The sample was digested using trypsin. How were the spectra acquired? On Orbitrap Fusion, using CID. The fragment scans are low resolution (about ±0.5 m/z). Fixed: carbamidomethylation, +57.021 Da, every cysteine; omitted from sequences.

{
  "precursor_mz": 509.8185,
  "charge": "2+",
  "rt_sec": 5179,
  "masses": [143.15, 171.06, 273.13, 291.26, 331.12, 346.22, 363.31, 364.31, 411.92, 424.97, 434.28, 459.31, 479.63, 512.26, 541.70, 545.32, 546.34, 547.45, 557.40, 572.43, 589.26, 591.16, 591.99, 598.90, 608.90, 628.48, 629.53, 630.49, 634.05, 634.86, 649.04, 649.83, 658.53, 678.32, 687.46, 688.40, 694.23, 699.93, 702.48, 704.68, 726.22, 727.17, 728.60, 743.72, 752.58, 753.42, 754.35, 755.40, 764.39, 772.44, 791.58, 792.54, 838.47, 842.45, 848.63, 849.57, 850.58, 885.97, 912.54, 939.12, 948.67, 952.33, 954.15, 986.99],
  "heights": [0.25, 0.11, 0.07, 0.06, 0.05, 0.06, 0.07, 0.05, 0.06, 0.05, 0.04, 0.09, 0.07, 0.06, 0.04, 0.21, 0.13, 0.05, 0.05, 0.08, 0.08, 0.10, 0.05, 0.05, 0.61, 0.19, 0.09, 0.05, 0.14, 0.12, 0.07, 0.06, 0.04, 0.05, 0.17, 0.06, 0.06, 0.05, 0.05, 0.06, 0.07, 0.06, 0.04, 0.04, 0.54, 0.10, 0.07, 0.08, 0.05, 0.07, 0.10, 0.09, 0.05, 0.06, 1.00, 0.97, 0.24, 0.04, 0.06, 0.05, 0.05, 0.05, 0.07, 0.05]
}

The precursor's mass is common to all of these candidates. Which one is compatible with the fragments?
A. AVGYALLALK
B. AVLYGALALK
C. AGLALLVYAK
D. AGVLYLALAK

Candidate A. Series b and y, matched ions: 8 for A, 6 for B, 0 for C and 4 for D.

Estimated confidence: 0.98
Assigned peaks:
143.15 a2
171.06 b2
363.31 a4
628.48 y6
629.53 y6 13C
791.58 y7
848.63 y8